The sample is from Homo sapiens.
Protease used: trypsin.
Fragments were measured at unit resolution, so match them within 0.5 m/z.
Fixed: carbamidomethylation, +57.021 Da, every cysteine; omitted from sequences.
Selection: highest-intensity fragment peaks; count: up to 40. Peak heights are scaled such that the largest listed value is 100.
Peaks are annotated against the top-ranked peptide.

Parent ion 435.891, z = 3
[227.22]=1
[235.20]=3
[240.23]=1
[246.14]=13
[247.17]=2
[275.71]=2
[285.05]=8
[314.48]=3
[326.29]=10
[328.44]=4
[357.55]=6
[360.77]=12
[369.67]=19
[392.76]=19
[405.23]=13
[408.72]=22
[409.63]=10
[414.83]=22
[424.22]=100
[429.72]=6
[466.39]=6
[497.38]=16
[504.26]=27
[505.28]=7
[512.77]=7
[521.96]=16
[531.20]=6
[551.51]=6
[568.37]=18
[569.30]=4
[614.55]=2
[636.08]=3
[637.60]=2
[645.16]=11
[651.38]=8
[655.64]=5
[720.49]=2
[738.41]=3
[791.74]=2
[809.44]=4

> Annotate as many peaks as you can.
* 246.14 = y2+ +AR
* 504.26 = y4+ +EE
* 651.38 = y5+ +M(+15.99)
* 326.29 = y5++
* 738.41 = y6+ +S
* 369.67 = y6++
* 809.44 = y7+ +A
* 405.23 = y7++
* 497.38 = b4+
* 568.37 = b5+ +A
* 328.44 = b6++ +S
* 466.39 = b8++ +M(+15.99)E
* 360.77 = y6-H2O++
* 392.76 = b7-H2O++
* 521.96 = b9-H2O++
* 505.28 = y4+ 13C
* 569.30 = b5+ 13C

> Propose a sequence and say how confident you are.
QRLVASM(+15.99)EEAR
Est. probability: 99%
Other candidates: -

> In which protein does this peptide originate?
Plectin (PLEC, Q15149), residues 2683 to 2693.